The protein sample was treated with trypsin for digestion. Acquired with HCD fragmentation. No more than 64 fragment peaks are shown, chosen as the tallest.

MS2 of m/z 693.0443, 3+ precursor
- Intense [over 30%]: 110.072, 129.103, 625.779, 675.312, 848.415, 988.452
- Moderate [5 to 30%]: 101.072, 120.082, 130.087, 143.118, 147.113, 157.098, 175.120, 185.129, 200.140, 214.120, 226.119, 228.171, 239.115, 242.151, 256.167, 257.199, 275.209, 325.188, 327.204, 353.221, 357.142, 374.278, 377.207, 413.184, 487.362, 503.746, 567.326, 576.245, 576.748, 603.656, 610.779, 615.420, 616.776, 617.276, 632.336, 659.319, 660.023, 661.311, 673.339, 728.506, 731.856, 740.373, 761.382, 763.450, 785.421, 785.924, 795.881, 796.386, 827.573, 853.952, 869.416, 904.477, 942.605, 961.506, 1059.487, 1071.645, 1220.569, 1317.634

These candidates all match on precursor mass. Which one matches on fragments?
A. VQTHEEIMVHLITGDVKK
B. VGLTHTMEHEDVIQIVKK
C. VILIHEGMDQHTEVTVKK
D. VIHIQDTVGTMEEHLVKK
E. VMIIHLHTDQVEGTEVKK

Answer: B
Matched ions (b and y): 3 for A, 20 for B, 4 for C, 5 for D and 3 for E.

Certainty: 0.99
Peak annotations: a2 at 129.103; b11++ at 625.779; H immonium at 110.072; b12++ at 675.312; y1 at 147.113; y2 at 275.209; b14++ M+1 at 796.386; y1-NH3 at 130.087; b14++ at 795.881; y8 at 942.605; b8 at 869.416; int(TH) at 239.115; b13++ at 731.856; y6 at 728.506; y14++ at 853.952; y17+++ at 660.023; y9 at 1071.645; y13++ M+1 at 785.924; b11-H2O++ M+1 at 617.276; int(VK) at 228.171; y3 at 374.278; int(IQ) at 242.151; y13++ at 785.421; b9++ at 503.746; b2 at 157.098; Q immonium at 101.072; y15++ at 904.477; y7 at 827.573; y5 at 615.420; b11-H2O++ at 616.776; b7 at 740.373; b4-H2O at 353.221; y4 at 487.362; y2-H2O at 257.199